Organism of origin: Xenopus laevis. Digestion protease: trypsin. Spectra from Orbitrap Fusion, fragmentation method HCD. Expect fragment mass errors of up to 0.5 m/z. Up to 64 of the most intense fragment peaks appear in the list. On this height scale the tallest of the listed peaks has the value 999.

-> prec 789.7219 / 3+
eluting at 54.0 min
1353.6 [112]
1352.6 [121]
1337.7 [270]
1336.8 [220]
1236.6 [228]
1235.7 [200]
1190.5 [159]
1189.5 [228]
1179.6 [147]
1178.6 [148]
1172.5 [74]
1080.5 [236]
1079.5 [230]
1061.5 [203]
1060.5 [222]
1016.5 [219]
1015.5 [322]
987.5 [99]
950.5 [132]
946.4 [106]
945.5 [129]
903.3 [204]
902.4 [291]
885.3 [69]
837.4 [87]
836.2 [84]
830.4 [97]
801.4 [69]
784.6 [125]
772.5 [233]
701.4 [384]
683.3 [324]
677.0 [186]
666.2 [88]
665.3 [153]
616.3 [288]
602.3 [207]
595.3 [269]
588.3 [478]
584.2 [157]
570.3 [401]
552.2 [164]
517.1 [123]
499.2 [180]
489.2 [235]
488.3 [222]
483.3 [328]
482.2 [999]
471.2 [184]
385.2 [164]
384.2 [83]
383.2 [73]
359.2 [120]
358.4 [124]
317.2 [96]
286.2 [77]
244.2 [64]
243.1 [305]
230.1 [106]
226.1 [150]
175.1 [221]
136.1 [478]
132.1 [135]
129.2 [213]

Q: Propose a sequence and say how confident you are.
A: LGLMRDDTIYEDDDVKEAIR (prob. 99%)

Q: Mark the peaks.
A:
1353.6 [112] y11 isotope
1352.6 [121] y11
1337.7 [270] ?
1336.8 [220] ?
1236.6 [228] ?
1235.7 [200] ?
1190.5 [159] y10 isotope
1189.5 [228] y10
1179.6 [147] ?
1178.6 [148] b10
1172.5 [74] y10-NH3
1080.5 [236] ?
1079.5 [230] ?
1061.5 [203] ?
1060.5 [222] y9
1016.5 [219] b9 isotope
1015.5 [322] b9
987.5 [99] a9
950.5 [132] ?
946.4 [106] ?
945.5 [129] y8
903.3 [204] b8 isotope
902.4 [291] b8
885.3 [69] b8-NH3
837.4 [87] ?
836.2 [84] ?
830.4 [97] y7
801.4 [69] b7
784.6 [125] ?
772.5 [233] ?
701.4 [384] ?
683.3 [324] ?
677.0 [186] y11++
666.2 [88] ?
665.3 [153] ?
616.3 [288] y5
602.3 [207] ?
595.3 [269] y10++
588.3 [478] ?
584.2 [157] ?
570.3 [401] ?
552.2 [164] ?
517.1 [123] ?
499.2 [180] ?
489.2 [235] ?
488.3 [222] y4
483.3 [328] ?
482.2 [999] ?
471.2 [184] ?
385.2 [164] ?
384.2 [83] ?
383.2 [73] ?
359.2 [120] ?
358.4 [124] y6++
317.2 [96] ?
286.2 [77] b5++
244.2 [64] ?
243.1 [305] ?
230.1 [106] ?
226.1 [150] ?
175.1 [221] y1
136.1 [478] imm Y
132.1 [135] ?
129.2 [213] ?

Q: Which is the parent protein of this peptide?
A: Cytochrome b-c1 complex subunit 7 (uqcrb.S, Q66L10), residues 30 to 49; the same sequence is also encoded elsewhere (other genes: 1).